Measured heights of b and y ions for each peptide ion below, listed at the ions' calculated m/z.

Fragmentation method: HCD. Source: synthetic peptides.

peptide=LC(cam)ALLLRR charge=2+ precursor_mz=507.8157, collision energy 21
175.119 100 y1
274.122 26 b2
345.159 18 b3
371.258 20 y6 2+
444.304 17 y3
451.274 37 y7 2+
557.388 22 y4
741.509 31 y6
840.512 91 b7

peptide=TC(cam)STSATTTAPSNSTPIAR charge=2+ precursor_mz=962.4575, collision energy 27
175.119 4 y1
246.156 3 y2
262.086 9 b2
349.118 4 b3
456.293 16 y4
557.341 3 y5
608.234 4 b6
644.373 4 y6
709.282 4 b7
758.416 3 y7
810.330 2 b8
911.378 3 b9
942.500 100 y9
982.415 5 b10
1013.537 34 y10
1114.585 27 y11
1215.633 22 y12
1316.680 32 y13
1387.718 10 y14
1474.750 9 y15
1575.797 4 y16
1662.829 4 y17

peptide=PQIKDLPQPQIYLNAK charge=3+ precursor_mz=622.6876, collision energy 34
147.113 7 y1
218.150 11 y2
226.119 100 b2
291.666 2 b5 2+
304.674 1 y5 2+
332.193 21 y3
339.203 38 b3
348.208 4 b6 2+
396.734 11 b7 2+
445.277 19 y4
460.764 8 b8 2+
467.298 5 b4
473.771 26 y8 2+
509.290 4 b9 2+
573.319 4 b10 2+
582.325 22 b5
586.327 1 y10 2+
608.340 34 y5
629.861 1 b11 2+
695.409 31 b6
711.393 1 b12 2+
721.424 32 y6
764.430 2 y13 2+
792.461 4 b7
820.972 1 y14 2+
849.483 10 y7
920.520 14 b8
946.536 56 y8
1074.594 1 y9
1145.631 1 b10
1171.647 3 y10
1284.731 1 y11
1399.758 1 y12